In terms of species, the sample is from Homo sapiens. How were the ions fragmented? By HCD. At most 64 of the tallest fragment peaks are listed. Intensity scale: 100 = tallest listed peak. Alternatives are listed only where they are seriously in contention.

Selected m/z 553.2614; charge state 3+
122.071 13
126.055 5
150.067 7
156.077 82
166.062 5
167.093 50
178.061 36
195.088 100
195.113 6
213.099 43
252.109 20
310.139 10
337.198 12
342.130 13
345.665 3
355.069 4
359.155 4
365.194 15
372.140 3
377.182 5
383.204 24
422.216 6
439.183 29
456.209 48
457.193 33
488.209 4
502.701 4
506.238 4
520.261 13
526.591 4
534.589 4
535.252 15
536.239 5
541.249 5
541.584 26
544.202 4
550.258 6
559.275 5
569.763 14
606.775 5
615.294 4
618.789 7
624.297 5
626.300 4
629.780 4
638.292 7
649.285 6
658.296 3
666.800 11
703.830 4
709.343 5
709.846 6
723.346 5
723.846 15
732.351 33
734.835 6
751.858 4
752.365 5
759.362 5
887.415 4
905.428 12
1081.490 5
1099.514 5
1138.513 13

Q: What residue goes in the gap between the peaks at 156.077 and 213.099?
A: The interval measures 57.022 and matches glycine (G), residue mass 57.021.

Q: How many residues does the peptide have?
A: The peptide has 16 residues.

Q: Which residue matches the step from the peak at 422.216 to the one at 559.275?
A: A residue mass of 137.059, that of histidine (H), matches the observed gap of 137.059.

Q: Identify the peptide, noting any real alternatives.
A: GHGLGHGHEQQHGLGH
How sure: high, 99%

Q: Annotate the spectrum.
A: 195.09 b_2, 156.08 y_1, 167.09 a_2, 213.10 y_2, 732.35 y_14^2+, 383.20 y_4, 252.11 b_3, 723.85 y_14-17^2+, 365.19 b_4, 569.76 b_11^2+, 1138.51 b_11, 520.26 y_5, 337.20 a_4, 905.43 y_8, 666.80 b_13^2+, 638.29 b_12^2+, 618.79 y_11^2+, 550.26 y_10^2+, 422.22 b_5, 759.36 y_7-17, 377.18 b_8^2+, 1081.49 y_10-18, 1099.51 y_10, 559.28 b_6, 723.35 b_14^2+, 752.37 b_15^2+ 13C, 541.25 y_10-18^2+, 703.83 y_13^2+, 629.78 b_12-17^2+, 751.86 b_15^2+, 887.42 y_8-18, 658.30 b_13-17^2+

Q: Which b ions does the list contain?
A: b2, b3, b4, b5, b6, b8, b11, b12, b13, b14 and b15.